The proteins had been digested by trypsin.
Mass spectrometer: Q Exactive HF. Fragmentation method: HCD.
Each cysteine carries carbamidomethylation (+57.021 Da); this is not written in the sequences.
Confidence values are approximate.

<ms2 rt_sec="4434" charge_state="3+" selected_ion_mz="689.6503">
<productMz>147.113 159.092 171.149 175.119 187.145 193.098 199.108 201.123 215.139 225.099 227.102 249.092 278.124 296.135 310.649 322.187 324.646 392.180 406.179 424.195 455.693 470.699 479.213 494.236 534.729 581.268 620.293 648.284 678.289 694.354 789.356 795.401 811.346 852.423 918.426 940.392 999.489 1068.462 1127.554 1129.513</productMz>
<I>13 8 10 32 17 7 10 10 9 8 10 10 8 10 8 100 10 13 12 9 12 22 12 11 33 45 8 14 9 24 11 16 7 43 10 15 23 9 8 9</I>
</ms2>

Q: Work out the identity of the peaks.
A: 175.119 is y1 +R | 322.187 is y2 +F | 494.236 is y4 +GD | 581.268 is y5 +S | 694.354 is y6 +I | 795.401 is y7 +T | 852.423 is y8 +G | 999.489 is y9 +F | 1127.554 is y10 +Q | 296.135 is b3 +ASH | 424.195 is b4 +Q | 648.284 is b6 +SH | 324.646 is b6²⁺ | 811.346 is b7 +Y | 406.179 is b7²⁺ | 940.392 is b8 +E | 470.699 is b8²⁺ | 534.729 is b9²⁺ +Q | 278.124 is b3-H2O | 678.289 is b12-H2O²⁺ | 620.293 is a6 | 187.145 is int TI-CO | 201.123 is int IS | 215.139 is int TI | 225.099 is int SH

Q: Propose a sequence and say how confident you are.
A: ASHQSHYEQFGTISGDFR
P(correct): 0.99

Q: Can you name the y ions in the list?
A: y1, y2, y4, y5, y6, y7, y8, y9 and y10.